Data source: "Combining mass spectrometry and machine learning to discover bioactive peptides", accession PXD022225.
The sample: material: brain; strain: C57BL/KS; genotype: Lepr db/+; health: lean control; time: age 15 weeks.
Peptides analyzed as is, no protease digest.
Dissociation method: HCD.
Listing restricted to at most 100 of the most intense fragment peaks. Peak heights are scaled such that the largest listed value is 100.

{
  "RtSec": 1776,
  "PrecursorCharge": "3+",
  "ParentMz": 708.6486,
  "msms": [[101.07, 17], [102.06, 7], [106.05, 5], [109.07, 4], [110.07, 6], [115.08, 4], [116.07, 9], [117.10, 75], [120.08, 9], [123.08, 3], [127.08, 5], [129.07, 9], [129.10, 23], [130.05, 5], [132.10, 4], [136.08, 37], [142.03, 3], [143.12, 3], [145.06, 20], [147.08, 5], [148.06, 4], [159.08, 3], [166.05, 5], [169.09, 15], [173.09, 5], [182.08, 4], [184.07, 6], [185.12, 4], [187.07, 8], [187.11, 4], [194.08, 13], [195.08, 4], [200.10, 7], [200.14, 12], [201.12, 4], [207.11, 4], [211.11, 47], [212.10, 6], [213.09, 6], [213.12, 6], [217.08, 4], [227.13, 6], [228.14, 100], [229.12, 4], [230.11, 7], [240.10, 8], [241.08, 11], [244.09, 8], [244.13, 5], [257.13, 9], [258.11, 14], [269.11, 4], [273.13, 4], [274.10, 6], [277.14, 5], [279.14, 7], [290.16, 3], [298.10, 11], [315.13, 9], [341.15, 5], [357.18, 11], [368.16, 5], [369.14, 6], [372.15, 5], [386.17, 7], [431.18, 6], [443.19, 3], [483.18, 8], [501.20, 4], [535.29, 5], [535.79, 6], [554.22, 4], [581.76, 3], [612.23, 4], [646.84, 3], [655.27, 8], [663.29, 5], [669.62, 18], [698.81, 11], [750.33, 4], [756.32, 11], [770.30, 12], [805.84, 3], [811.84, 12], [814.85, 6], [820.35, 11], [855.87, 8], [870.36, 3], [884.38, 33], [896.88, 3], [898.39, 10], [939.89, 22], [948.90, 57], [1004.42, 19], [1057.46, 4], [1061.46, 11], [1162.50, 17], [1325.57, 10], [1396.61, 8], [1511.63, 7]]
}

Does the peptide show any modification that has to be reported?
No, nothing to report.

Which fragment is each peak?
106.05 [y1] | 269.11 [y2] | 655.27 [y5] | 770.30 [y6] | 898.39 [y7] | 1061.46 [y8] | 1162.50 [y9] | 581.76 [y9++] | 1325.57 [y10] | 663.29 [y10++] | 1396.61 [y11] | 698.81 [y11++] | 1511.63 [y12] | 756.32 [y12++] | 820.35 [y13++] | 855.87 [y14++] | 884.38 [y15++] | 948.90 [y16++] | 228.14 [b2] | 357.18 [b3] | 811.84 [y13-NH3++] | 939.89 [y16-H2O++] | 1004.42 [y17-NH3++] | 211.11 [b2-NH3] | 200.14 [a2] | 129.07 [GA internal] | 159.08 [EG-CO internal] | 187.07 [EG internal] | 200.10 [AQ internal] | 230.11 [QE-CO internal] | 240.10 [QE-H2O internal] | 244.09 [QD internal] | 244.13 [KD internal] | 257.13 [GAQ internal] | 258.11 [QE internal] | 315.13 [QEG internal] | 372.15 [GAQD internal] | 386.17 [QEGA internal] | 101.07 [Q immonium] | 102.06 [E immonium] | 136.08 [Y immonium]

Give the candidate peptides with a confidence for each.
1. VQEGAQDAYTYKDRDDYS: 0.99